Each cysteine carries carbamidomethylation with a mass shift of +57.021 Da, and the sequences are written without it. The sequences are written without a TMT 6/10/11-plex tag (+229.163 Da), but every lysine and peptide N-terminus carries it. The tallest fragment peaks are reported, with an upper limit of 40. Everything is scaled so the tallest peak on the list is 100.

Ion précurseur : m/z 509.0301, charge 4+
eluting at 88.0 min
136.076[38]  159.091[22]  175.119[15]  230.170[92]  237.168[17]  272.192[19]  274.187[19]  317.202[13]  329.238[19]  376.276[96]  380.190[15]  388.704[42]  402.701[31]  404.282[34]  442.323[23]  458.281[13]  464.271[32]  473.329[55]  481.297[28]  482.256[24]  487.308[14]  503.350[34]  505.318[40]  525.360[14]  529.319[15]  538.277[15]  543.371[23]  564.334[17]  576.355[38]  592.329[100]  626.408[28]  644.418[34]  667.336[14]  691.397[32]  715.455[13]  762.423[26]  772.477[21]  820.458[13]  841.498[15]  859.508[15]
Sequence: EHNGHITGIDWAPK 0.90
Mods: only the fixed ones | Bonds covered: 5 of 13 | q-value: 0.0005 | Neutral mass: 2032.091 Da | Order not shown by the fragments: E1-G4, I6-G8, I9-A12
Peak labels:
  159.091 immonium W
  230.170 tag ion
  237.168 y2²⁺
  376.276 y1
  402.701 b5²⁺
  473.329 y2
  538.277 b8²⁺
  667.336 b4
Another precursor seems to contribute: SFQVAGEAEK (3+, m/z 508.62): b2 464.271, y2 505.318, y3 576.355, b3 592.329, b4 691.397, y5 762.423

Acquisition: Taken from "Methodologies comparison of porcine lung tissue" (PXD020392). Source organism: Sus scrofa domesticus. The sample: material: lung tissue; tmt mix: control and hydrogen sulfide inhalation lung samples; fraction: fraction 4. For digestion, trypsin was used. Run on Orbitrap Fusion Lumos, fragmented with HCD.